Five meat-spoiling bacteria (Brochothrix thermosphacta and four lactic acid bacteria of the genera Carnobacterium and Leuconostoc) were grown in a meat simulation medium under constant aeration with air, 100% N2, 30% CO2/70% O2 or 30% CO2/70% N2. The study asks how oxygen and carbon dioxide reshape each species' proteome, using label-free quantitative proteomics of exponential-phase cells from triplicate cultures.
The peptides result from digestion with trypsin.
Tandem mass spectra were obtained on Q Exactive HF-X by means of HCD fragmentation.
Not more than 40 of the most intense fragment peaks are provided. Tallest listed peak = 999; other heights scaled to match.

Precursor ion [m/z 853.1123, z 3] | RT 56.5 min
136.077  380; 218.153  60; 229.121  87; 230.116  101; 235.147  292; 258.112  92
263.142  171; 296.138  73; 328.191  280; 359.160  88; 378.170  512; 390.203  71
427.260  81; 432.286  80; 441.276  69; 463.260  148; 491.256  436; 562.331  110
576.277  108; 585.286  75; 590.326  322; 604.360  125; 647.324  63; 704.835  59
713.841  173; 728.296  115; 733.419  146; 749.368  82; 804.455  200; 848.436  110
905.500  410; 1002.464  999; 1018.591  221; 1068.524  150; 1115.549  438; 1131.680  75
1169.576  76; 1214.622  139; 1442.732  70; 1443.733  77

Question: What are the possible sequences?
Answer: SAHPNIEVGYTQELLTAETATLAK
Reliability: very likely, 90%

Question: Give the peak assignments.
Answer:
y2 218.153
y4 432.286
y7 733.419
y8 804.455
y9 905.500
y10 1018.591
y11 1131.680
b3 296.138
b7 749.368
b8 848.436
b10 1068.524
b11 1169.576
b11++ 585.286
b13++ 713.841
b13-H2O++ 704.835
int TQE 359.160
imm Y 136.077

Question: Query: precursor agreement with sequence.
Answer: Theory gives m/z 853.1097; the error is then +3.1 ppm.